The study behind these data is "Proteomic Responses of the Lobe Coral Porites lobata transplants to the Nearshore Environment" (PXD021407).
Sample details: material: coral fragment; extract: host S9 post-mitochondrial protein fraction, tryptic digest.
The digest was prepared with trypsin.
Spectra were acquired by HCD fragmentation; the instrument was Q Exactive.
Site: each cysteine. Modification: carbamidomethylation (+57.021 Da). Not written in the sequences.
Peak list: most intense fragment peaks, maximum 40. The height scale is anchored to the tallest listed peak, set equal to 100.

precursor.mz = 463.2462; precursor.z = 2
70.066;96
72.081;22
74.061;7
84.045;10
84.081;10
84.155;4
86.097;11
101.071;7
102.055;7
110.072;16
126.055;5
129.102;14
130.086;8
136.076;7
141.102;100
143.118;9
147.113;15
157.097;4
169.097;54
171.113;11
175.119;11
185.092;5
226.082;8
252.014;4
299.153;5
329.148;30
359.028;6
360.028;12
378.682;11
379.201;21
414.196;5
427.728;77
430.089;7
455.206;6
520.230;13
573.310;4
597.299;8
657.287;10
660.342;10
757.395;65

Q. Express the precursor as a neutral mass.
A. By the relation M = (m/z − 1.00728) × 2, M is 924.478 Da.

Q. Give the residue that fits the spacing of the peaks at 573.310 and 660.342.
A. The observed gap, 87.032, agrees with the residue mass of serine (S), 87.032.

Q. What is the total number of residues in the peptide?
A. Length: 9 residues.

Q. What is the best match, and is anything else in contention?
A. APPSNVQGR
P(correct): 99%

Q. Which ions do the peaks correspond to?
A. [(141.102, "a2"), (70.066, "P immonium"), (427.728, "y8^2+"), (757.395, "y7"), (169.097, "b2"), (72.081, "V immonium"), (379.201, "y7^2+"), (175.119, "y1"), (84.045, "Q-NH3 immonium"), (660.342, "y6"), (101.071, "Q immonium"), (185.092, "int(PS)"), (573.310, "y5"), (157.097, "int(PS-CO)")]

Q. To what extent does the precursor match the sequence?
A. Calc. m/z 463.2461, error +0.1 ppm.

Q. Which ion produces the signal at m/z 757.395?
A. The ion at m/z 757.395 is y7, corresponding to the last 7 residues (PSNVQGR), charge 1+.

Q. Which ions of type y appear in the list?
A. y1, y5, y6, y7 and y8.

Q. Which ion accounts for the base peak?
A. You are looking at a2 at m/z 141.102, which corresponds to the first 2 residues (AP), charge 1+, minus CO.